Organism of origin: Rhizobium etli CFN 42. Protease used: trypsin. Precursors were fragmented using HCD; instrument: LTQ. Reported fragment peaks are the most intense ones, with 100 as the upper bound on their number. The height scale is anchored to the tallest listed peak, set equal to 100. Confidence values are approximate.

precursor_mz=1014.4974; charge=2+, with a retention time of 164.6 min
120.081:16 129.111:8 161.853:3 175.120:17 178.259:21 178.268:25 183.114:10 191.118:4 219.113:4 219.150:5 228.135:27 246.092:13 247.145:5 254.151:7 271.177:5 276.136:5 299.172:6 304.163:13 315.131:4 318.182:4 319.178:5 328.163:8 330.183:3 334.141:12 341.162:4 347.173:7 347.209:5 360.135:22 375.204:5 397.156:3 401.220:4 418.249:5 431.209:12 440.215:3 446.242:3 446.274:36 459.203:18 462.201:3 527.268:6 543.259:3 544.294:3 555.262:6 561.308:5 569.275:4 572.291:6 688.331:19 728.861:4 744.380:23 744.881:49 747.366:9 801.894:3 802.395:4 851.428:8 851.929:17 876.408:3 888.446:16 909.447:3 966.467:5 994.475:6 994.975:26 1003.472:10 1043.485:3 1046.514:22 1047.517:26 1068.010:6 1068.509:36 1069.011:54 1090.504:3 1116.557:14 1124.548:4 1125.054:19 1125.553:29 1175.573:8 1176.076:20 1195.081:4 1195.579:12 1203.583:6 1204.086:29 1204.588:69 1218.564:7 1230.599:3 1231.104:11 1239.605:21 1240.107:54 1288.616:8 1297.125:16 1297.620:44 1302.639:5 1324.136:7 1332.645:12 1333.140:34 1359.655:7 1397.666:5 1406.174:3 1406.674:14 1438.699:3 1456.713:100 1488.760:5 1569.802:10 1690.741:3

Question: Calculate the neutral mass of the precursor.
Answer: The calculation (m/z − 1.00728) × 2 returns 2026.980 Da.

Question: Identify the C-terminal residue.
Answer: Arginine, R.

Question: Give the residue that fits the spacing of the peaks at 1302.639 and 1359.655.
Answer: Taking the difference yields 57.016, in agreement with glycine (G), residue mass 57.021.

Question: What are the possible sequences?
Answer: MNNVLPGWIDSLPATDER
Reliability: 99%
Also possible: none

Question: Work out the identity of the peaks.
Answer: 175.120 -> y1; 246.092 -> b2; 304.163 -> y2; 328.163 -> internal NNV; 341.162 -> internal PGW; 360.135 -> b3; 431.209 -> a4; 459.203 -> b4; 544.294 -> a5; 555.262 -> b5-NH3; 569.275 -> internal PGWID; 572.291 -> b5; 688.331 -> y6; 728.861 -> y13²⁺; 888.446 -> y8; 1003.472 -> y9; 1116.557 -> y10; 1302.639 -> y11; 1359.655 -> y12; 1438.699 -> y13-H2O; 1456.713 -> y13; 1569.802 -> y14
Probable second peptide in the scan: GAVFADAGTLFGNDVDLRGDGIEGEDASLR (3+, m/z 1013.16): 228.135 -> b3; 375.204 -> b4; 446.242 -> b5; 446.274 -> y4; 747.366 -> y7; 876.408 -> y8; 1046.514 -> y10; 1218.564 -> y12